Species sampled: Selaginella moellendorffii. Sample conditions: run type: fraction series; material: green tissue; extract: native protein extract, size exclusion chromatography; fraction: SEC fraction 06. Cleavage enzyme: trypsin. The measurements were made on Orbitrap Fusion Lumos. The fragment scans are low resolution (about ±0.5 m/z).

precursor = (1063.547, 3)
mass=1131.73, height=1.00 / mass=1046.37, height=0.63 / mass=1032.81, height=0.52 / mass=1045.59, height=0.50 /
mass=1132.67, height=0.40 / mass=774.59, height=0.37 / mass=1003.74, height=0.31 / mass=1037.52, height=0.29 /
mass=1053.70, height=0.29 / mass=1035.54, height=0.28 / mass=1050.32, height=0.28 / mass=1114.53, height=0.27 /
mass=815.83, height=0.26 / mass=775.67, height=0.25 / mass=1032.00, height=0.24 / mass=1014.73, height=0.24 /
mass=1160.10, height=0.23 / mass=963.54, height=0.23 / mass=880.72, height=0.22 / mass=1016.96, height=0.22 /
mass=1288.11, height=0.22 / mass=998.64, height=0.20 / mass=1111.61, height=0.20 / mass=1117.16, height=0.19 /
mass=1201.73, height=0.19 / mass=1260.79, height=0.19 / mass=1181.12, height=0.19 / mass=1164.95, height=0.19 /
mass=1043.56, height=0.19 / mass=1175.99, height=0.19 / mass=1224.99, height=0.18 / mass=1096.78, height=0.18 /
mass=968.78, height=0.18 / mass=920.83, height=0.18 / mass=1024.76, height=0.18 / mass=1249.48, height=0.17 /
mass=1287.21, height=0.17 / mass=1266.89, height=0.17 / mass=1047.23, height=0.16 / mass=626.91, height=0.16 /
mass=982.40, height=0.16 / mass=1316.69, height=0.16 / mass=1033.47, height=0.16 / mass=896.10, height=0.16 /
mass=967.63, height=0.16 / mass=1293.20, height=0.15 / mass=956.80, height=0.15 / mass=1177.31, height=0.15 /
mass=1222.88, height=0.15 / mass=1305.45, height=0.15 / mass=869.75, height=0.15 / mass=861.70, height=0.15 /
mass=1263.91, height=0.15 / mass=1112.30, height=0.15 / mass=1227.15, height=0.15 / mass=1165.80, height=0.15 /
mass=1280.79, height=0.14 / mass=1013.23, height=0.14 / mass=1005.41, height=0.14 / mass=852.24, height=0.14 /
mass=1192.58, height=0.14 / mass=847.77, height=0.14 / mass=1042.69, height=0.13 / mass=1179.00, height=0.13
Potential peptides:
#1 SAGM(ox)QAIDEIVPSLLGALEVSETSGTALDGLK	0.60
Fragment matches: 774.59: y8; 861.70: y9; 956.80: b19^2+; 1032.81: b10; 1114.53: b22^2+ or b11-NH3; 1131.73: b11; 1132.67: b11 isotope; 1164.95: b23^2+; 1287.21: b26^2+